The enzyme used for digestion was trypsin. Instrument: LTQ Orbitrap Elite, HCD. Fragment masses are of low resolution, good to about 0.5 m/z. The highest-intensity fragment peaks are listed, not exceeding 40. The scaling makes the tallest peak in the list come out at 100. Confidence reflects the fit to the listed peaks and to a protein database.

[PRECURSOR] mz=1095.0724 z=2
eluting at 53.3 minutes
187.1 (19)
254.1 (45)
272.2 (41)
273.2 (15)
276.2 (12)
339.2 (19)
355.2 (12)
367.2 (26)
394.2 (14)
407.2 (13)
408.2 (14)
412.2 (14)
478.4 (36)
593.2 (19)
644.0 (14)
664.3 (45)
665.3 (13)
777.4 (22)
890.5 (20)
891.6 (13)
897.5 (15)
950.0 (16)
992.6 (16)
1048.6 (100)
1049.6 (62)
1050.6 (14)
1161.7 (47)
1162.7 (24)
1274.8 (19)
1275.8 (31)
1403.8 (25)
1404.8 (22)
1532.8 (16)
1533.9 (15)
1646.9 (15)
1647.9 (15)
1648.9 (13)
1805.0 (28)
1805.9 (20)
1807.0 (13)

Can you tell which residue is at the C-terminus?
K = lysine.

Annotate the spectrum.
276.2 = y2+ +EK, 407.2 = y3+ +M, 478.4 = y4+ +A, 593.2 = y5+ +D, 664.3 = y6+ +A, 777.4 = y7+ +I, 890.5 = y8+ +L, 1048.6 = y10+ +GT, 1161.7 = y11+ +I, 1274.8 = y12+ +L, 1403.8 = y13+ +E, 1532.8 = y14+ +E, 1646.9 = y15+ +N, 1805.0 = y17+ +SA, 272.2 = b3+ +VAT, 254.1 = b3-H2O+, 367.2 = b4-H2O+, 897.5 = b9-H2O+, 665.3 = y6+ isotope, 891.6 = y8+ isotope, 1049.6 = y10+ isotope, 1162.7 = y11+ isotope, 1404.8 = y13+ isotope, 1533.9 = y14+ isotope, 1647.9 = y15+ isotope, 1805.9 = y17+ isotope

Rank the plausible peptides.
VATISANEELIGTLIADAMEK
Estimated probability: 99%
Alternatives: none

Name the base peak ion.
The peak at m/z 1048.6 is the ion y10+, which here means the last 10 residues (GTLIADAMEK), charge 1+.

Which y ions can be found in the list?
y2, y3, y4, y5, y6, y7, y8, y10, y11, y12, y13, y14, y15 and y17.

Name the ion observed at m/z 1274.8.
m/z 1274.8: y12+, the last 12 residues (LIGTLIADAMEK), charge 1+.

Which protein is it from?
Chaperonin GroEL (groEL, B8I5W0, Ruminiclostridium cellulolyticum), residues 146 to 166 (shared; other genes: 1).